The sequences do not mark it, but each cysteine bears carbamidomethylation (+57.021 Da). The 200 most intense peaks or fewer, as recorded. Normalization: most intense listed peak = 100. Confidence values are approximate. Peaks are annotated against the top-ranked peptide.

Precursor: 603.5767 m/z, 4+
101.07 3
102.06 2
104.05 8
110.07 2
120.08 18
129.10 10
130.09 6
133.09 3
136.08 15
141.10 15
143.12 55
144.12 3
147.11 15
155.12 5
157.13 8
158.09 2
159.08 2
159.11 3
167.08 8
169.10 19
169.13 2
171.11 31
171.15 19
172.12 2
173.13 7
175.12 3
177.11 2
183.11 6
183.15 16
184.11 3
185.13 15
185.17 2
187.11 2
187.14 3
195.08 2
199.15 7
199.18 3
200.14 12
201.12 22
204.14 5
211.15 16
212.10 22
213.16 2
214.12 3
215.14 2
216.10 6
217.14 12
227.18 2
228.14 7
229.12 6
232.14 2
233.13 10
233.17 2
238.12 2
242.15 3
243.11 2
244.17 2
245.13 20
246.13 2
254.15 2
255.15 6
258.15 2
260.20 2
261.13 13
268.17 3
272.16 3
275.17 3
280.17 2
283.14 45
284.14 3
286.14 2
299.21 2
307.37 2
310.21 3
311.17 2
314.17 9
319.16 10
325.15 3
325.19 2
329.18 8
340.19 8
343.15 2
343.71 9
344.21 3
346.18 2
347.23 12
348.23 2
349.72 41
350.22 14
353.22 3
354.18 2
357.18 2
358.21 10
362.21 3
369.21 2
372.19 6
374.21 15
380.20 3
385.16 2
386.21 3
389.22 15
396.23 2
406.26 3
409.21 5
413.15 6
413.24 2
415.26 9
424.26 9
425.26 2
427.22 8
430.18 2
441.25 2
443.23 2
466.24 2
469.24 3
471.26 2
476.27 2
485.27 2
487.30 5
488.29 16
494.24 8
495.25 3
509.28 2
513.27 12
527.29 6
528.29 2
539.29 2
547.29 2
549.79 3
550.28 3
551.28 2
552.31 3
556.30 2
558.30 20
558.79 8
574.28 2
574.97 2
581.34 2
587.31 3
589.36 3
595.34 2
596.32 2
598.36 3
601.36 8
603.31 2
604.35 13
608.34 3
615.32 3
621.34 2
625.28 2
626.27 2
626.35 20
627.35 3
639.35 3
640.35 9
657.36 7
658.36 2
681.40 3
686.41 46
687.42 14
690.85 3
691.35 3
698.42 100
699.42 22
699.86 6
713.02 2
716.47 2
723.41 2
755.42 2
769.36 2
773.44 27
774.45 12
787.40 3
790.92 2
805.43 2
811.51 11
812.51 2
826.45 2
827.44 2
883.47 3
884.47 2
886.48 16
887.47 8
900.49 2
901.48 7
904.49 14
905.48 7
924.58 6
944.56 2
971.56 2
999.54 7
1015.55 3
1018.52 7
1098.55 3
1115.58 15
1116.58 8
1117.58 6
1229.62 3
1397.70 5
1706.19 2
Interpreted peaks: 147.11 y1, 260.20 y2, 347.23 y3, 476.27 y4, 589.36 y5, 686.41 y6, 343.71 y6^2+, 773.44 y7, 904.49 y8, 1018.52 y9, 1115.58 y10, 558.30 y10^2+, 1229.62 y11, 615.32 y11^2+, 1397.70 y13, 171.11 b2, 242.15 b3, 329.18 b4, 556.30 b6, 657.36 b7, 901.48 b9, 129.10 y1-H2O, 130.09 y1-NH3, 886.48 y8-H2O, 1098.55 y10-NH3, 549.79 y10-NH3^2+, 690.85 y13-NH3^2+, 311.17 b4-H2O, 424.26 b5-H2O, 539.29 b6-NH3, 639.35 b7-H2O, 883.47 b9-H2O, 143.12 a2, 254.15 ASL-H2O internal, 258.15 VAS internal, 272.16 ASL internal, 283.14 PAN internal, 340.19 PLE internal, 343.15 PNM internal, 346.18 TPF internal, 358.21 PFI internal, 380.20 PANP internal, 386.21 ASLN internal, 396.23 IPAN internal, 427.22 SPLE internal, 430.18 PNMS internal, 494.24 PANPN internal, 625.28 PANPNM internal, 640.35 PFIPAN internal, 102.06 imm(E), 104.05 imm(M), 120.08 imm(F), 144.12 a2 M+1, 172.12 b2 M+1, 284.14 PAN internal M+1, 344.21 y6^2+ M+1, 348.23 y3 M+1, 425.26 b5-H2O M+1, 558.79 y10^2+ M+1, 658.36 b7 M+1, 687.42 y6 M+1, 691.35 y13-NH3^2+ M+1, 774.45 y7 M+1, 884.47 b9-H2O M+1, 905.48 y8 M+1, 1116.58 y10 M+1, 1117.58 y10 M+2
Best candidate: AVASLNTPFIPANPNMSPLESIK
Assignment confidence: confident, 99%
Elemental formula: C108H175N27O33S
Monoisotopic mass: 2410.2566 Da
Error: +8.7 ppm
Intensity explained: 40%
Backbone bonds with an ion: 18 of 22
Organism: Homo sapiens
Observed mass: 2410.278 Da
Residues the ladder does not order: A1-V2, L5-N6, P8-F9, P11-A12

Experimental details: The biological source of the sample is Homo sapiens. Sample details: method: Q Exactive, LC-MS/MS. Proteolysis was carried out with trypsin. Frag. method: HCD.